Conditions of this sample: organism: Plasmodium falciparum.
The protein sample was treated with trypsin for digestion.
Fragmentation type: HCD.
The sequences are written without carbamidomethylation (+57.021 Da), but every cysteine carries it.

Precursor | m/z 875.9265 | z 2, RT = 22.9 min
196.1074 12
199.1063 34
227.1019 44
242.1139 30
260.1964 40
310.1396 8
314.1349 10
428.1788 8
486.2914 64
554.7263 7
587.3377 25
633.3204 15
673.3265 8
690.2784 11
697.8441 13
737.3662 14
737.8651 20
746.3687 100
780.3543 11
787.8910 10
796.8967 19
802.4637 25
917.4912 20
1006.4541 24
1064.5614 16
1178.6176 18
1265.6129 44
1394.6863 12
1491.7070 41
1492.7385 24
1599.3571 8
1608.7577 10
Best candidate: GTTPESNFDSKTPEIK (prob. 0.99)
Elemental formula: C75H119N19O29
Calculated mass: 1749.8421 Da
Precursor mass error: -2.1 ppm
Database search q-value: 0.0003
Order not fixed by the main ion series: G1-T2, S10-K11, P13-E14, I15-K16
Assignments:
- y2, 260.1964
- y4, 486.2914
- y5, 587.3377
- y7, 802.4637
- y8, 917.4912
- y9, 1064.5614
- y10, 1178.6176
- y11²⁺, 633.3204
- y12, 1394.6863
- y12²⁺, 697.8441
- y13²⁺, 746.3687
- y14²⁺, 796.8967
- y13-H2O²⁺, 737.3662
- y13-NH3²⁺, 737.8651
- y14-H2O²⁺, 787.8910
- b3-H2O, 242.1139
- int TP, 199.1063
- int PE, 227.1019
- int PES, 314.1349
- int PESN, 428.1788